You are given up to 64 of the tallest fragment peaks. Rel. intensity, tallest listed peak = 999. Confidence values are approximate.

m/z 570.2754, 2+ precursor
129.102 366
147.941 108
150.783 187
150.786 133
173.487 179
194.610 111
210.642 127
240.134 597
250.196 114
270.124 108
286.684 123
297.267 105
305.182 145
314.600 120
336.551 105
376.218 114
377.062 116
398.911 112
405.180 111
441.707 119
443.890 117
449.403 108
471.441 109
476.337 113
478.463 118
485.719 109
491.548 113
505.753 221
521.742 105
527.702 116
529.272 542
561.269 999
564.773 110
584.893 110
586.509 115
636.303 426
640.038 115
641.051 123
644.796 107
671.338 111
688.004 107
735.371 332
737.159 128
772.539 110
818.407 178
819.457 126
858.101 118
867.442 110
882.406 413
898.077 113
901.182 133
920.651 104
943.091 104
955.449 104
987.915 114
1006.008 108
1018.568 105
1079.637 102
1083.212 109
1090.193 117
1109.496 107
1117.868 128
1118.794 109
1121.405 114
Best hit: EKM[+15.9949]VEMASAK - 0.99
Theoretical neutral mass: 1138.5362 Da
Share of listed intensity explained: 38%
Bonds covered: 6 of 9
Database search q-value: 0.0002
Protein: ribose-5-phosphate isomerase (CHLRE_03g187450v5, A8IRQ1)
Position in protein: 137-146
What each peak is: 561.269: parent-H2O++ | 240.134: b2-H2O | 636.303: y6 | 882.406: y8 | 129.102: y1-H2O | 735.371: y7 | 505.753: y9++ | 818.407: y8-CH4SO | 305.182: y3 | 441.707: y8++ | 376.218: y4 | 405.180: b3

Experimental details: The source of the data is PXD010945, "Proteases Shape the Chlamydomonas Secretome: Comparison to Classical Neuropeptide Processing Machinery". Sample: Chlamydomonas reinhardtii. Sample conditions: material: soluble secretome of mating gametes; extract: SDS-PAGE gel slice, tryptic digest. Proteolysis was carried out with trypsin. Mass spectrometer: Orbitrap Fusion.